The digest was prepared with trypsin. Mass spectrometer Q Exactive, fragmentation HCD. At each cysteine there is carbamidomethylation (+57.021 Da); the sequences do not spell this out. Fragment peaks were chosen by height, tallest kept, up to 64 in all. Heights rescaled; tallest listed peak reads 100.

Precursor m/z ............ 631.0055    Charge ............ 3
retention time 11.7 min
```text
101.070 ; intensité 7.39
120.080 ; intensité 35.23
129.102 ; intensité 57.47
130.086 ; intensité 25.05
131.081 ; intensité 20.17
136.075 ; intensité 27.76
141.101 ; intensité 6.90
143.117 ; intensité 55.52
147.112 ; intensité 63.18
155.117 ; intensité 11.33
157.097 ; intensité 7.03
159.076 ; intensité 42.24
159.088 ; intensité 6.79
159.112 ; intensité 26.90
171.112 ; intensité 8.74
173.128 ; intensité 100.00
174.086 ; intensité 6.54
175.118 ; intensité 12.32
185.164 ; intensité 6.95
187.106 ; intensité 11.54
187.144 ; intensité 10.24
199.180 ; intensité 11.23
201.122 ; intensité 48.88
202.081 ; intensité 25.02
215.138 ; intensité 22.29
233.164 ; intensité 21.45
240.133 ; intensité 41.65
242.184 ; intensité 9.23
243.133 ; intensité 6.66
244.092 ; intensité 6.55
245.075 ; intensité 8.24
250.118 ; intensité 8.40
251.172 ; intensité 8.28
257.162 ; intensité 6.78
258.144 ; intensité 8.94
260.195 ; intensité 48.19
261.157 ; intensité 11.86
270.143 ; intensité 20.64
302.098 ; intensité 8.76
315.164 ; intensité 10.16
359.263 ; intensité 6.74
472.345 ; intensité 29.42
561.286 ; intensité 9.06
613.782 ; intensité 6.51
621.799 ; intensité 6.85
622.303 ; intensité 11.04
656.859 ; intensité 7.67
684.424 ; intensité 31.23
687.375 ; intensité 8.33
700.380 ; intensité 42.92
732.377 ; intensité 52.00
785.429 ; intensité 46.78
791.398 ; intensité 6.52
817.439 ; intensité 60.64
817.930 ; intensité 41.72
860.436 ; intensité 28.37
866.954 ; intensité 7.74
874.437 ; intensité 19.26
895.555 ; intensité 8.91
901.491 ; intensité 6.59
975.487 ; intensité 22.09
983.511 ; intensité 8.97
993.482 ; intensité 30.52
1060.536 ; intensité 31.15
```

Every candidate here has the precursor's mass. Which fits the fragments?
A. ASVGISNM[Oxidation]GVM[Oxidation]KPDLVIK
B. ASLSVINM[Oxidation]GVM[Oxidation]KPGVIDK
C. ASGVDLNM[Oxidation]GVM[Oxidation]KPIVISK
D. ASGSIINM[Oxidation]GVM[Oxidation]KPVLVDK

ASVGISNM[Oxidation]GVM[Oxidation]KPDLVIK (A). b and y ions matched: 11 for A, 3 for B, 4 for C and 3 for D.

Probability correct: 99%
Peak assignments:
- y1-H2O, 129.102
- y1-NH3, 130.086
- a2, 131.081
- y1, 147.112
- b2, 159.076
- b3-H2O, 240.133
- y2-H2O, 242.184
- b3, 258.144
- y2, 260.195
- b4, 315.164
- y3, 359.263
- y4, 472.345
- y6, 684.424
- y13-CH4SO(2+), 700.380
- y13(2+), 732.377
- y15-CH4SO(2+), 785.429
- y15(2+), 817.439
- y16(2+), 866.954
- y8-CH4SO, 895.555